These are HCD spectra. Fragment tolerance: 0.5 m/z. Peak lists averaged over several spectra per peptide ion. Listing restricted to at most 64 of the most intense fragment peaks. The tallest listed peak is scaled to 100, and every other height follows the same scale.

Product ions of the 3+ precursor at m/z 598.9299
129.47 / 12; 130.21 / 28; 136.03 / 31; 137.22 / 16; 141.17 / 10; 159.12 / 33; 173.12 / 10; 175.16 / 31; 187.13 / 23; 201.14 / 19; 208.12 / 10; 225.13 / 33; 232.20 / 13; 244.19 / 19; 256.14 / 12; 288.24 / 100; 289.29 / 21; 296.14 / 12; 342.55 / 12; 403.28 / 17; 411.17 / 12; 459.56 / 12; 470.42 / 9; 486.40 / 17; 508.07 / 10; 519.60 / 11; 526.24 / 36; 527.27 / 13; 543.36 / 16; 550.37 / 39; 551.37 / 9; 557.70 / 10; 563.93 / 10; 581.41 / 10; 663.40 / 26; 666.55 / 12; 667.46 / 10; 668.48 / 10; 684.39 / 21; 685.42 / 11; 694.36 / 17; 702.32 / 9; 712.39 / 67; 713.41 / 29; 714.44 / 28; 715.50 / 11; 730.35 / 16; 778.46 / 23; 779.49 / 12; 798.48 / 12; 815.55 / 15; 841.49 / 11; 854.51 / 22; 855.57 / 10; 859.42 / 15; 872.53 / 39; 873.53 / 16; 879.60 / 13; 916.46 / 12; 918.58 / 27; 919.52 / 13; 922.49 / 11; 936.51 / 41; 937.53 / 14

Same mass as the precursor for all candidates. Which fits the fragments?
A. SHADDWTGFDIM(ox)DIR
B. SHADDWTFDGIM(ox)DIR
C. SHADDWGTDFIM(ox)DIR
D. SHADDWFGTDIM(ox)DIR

Choose D, SHADDWFGTDIM(ox)DIR. Matched b and y ions: 12 for A, 11 for B, 11 for C and 16 for D.

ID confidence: almost certain
Identified fragments: {"288.24": "y2", "712.39": "b6", "936.51": "y8", "550.37": "y4", "526.24": "b5", "159.12": "W immonium", "225.13": "b2", "175.16": "y1", "713.41": "b6+i", "663.40": "y5", "778.46": "y6", "854.51": "y14²⁺", "403.28": "y3", "859.42": "b7", "937.53": "y8+i", "527.27": "b5+i", "879.60": "y7", "296.14": "b3", "779.49": "y6+i", "411.17": "b4", "916.46": "b8", "551.37": "y4+i"}